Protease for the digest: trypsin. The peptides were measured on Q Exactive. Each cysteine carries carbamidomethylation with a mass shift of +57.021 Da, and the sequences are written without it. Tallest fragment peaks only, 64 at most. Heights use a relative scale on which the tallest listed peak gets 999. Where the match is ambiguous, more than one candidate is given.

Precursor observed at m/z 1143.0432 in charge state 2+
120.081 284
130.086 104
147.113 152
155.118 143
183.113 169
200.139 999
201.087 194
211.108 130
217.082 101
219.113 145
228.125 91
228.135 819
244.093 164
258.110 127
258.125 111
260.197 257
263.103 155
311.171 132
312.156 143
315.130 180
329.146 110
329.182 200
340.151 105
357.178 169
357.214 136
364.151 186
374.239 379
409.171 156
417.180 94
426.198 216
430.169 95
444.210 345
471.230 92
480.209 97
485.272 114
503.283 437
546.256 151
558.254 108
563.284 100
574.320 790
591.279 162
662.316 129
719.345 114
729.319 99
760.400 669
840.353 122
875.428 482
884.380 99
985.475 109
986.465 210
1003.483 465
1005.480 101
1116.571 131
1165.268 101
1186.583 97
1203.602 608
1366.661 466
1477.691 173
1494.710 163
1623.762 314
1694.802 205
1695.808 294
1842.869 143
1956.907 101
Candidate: NLTDFAEQYSIQDWAENLK, 99%
Formula: C102H149N25O35; Precursor error: +3.1 ppm; Explained intensity: 85%; Observed mass: 2284.072 Da
Annotation:
147.113	y1
260.197	y2
374.239	y3
503.283	y4
574.320	y5
760.400	y6
875.428	y7
1003.483	y8
1116.571	y9
1203.602	y10
1366.661	y11
1494.710	y12
1623.762	y13
1694.802	y14
1956.907	y16
228.135	b2
329.182	b3
444.210	b4
591.279	b5
662.316	b6
130.086	y1-NH3
357.214	y3-NH3
485.272	y4-H2O
985.475	y8-H2O
986.465	y8-NH3
1186.583	y10-NH3
1477.691	y12-NH3
211.108	b2-NH3
311.171	b3-H2O
312.156	b3-NH3
426.198	b4-H2O
200.139	a2
563.284	a5
201.087	int(AE)
217.082	int(TD)
219.113	int(FA)
244.093	int(QD)
258.110	int(EQ)
258.125	int(WA)
263.103	int(DF)
315.130	int(AEN)
329.146	int(AEQ)
357.178	int(IQD)
364.151	int(TDF)
120.081	imm. F
1695.808	y14 isotope